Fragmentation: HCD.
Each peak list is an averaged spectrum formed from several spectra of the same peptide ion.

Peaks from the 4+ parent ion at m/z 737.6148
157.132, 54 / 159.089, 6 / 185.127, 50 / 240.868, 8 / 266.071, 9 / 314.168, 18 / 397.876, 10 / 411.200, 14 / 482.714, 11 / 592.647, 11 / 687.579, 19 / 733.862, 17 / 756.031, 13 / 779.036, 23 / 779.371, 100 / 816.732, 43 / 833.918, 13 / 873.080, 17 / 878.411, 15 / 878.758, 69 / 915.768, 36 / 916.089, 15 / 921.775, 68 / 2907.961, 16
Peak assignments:
| m/z | ion |
|---|---|
| 878.76 | y20^3 |
| 921.78 | y21^3 |
| 185.13 | b2 |
| 314.17 | b3 |
| 157.13 | a2 |
| 159.09 | immonium W |
First choice: ALEW(ox)LADIWWDDK(ox)K(ox)HYNPSLKDR
Est. probability: 15%
Close rivals: ALEWLADIW(ox)WDDK(ox)K(ox)HYNPSLKDR (prob. 15%); ALEWLADIWW(ox)DDK(ox)K(ox)HYNPSLKDR (prob. 15%); ALEWLADIWWDDK(ox)K(ox)H(ox)YNPSLKDR (prob. 10%)
These differ only in where the modification sits.